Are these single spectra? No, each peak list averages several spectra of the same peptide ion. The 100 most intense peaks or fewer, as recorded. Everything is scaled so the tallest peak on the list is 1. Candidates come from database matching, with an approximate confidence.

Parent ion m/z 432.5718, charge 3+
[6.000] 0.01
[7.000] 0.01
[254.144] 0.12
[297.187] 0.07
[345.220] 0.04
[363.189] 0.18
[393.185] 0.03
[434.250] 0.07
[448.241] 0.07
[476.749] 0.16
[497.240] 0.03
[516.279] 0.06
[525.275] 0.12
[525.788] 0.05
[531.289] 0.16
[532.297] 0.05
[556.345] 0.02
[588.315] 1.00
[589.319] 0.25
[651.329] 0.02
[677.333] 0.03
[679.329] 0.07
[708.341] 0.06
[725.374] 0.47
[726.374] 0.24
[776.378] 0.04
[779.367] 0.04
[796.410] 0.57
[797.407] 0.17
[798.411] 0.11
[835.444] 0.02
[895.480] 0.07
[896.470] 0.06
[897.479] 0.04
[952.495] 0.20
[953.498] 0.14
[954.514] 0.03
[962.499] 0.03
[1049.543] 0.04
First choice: VFPGVAHGWAVR - high
Modified residues: none
Formula: C62H90N18O13
Intensity explained: 89%
Order not shown by the fragments: V1-F2, A10-R12
Matched peaks:
m/z 254.144: internal PGV
m/z 345.220: y_3
m/z 363.189: y_6++
m/z 448.241: y_8++
m/z 476.749: y_9++
m/z 525.275: y_10++
m/z 531.289: y_4
m/z 532.297: y_4 isotope
m/z 588.315: y_5
m/z 589.319: y_5 isotope
m/z 708.341: y_6-NH3
m/z 725.374: y_6
m/z 726.374: y_6 isotope
m/z 779.367: y_7-NH3
m/z 796.410: y_7
m/z 797.407: y_7 isotope
m/z 798.411: y_7 2nd isotope
m/z 895.480: y_8
m/z 896.470: y_8 isotope
m/z 897.479: y_8 2nd isotope
m/z 952.495: y_9
m/z 953.498: y_9 isotope
m/z 954.514: y_9 2nd isotope
m/z 1049.543: y_10

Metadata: The biological material was derived from Zea mays. Which fragmentation method? CID.